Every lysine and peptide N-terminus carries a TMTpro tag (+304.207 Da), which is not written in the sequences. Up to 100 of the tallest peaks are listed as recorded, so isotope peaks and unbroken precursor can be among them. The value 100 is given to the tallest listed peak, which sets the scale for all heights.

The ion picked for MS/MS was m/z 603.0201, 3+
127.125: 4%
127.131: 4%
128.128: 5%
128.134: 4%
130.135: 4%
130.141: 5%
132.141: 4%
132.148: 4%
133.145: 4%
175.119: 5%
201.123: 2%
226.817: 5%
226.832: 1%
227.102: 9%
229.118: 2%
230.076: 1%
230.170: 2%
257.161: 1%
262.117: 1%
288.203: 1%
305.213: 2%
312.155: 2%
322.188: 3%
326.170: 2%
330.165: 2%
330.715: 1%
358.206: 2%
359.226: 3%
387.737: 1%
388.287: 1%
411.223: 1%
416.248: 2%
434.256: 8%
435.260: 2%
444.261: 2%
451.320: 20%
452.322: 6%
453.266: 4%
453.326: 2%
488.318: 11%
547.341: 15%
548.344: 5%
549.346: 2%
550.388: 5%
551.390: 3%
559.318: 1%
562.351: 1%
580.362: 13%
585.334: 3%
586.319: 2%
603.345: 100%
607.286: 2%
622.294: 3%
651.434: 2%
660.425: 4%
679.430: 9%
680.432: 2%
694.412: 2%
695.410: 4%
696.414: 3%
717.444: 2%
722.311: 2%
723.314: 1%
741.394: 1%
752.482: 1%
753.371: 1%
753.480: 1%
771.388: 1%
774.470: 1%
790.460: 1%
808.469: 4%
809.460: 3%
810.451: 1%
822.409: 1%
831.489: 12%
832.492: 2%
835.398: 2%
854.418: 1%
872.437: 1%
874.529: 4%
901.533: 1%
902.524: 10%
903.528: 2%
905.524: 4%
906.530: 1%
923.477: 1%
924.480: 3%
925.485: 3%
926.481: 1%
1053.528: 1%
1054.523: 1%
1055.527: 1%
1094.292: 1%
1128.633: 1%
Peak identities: 127.125 -> reporter, 127.131 -> reporter, 128.128 -> reporter, 128.134 -> reporter, 130.135 -> reporter, 130.141 -> reporter, 132.141 -> reporter, 132.148 -> reporter, 133.145 -> reporter, 201.123 -> internal EV-CO, 227.102 -> internal PE, 229.118 -> internal EV, 305.213 -> cleaved tag, 326.170 -> internal PEV, 434.256 -> b(1), 435.260 -> b(1) 13C, 444.261 -> y(5)-H2O^2+, 451.320 -> y(1), 452.322 -> y(1) 13C, 453.266 -> y(5)^2+, 453.326 -> y(1) 13C2, 547.341 -> b(2), 548.344 -> b(2) 13C, 549.346 -> b(2) 13C2, 562.351 -> y(2)-H2O, 580.362 -> y(2), 660.425 -> b(3), 679.430 -> y(3), 680.432 -> y(3) 13C, 717.444 -> b(4), 774.470 -> b(5), 790.460 -> y(4)-H2O, 808.469 -> y(4), 831.489 -> b(6), 832.492 -> b(6) 13C, 874.529 -> a(7), 902.524 -> b(7), 903.528 -> b(7) 13C, 905.524 -> y(5), 906.530 -> y(5) 13C
Leading candidate: ELLGGGAPEVEK
Confidence: 99%
Mass error: +0.0 ppm
Matched intensity: 49%
Bonds covered: 11 of 11
Organism: Bdellovibrio bacteriovorus
Residues the ladder does not order: none
Another precursor seems to contribute: YDSTTLTVGAGDFR, charge 3, m/z 602.98; its peaks: 175.119 -> y(1), 322.188 -> y(2), 622.294 -> y(6), 771.388 -> b(4), 822.409 -> y(8), 872.437 -> b(5)

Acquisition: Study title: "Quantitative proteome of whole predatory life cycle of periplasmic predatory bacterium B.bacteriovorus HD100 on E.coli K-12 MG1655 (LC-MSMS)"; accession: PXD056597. Species sampled: Bdellovibrio bacteriovorus HD100. Recorded for this sample: strain: HD100 and K-12 MG1655; material: cell pellet; genotype: wild type; medium: Ca/HEPES buffer. Proteolytic enzyme: trypsin. Tandem mass spectra were obtained on Orbitrap Fusion Lumos.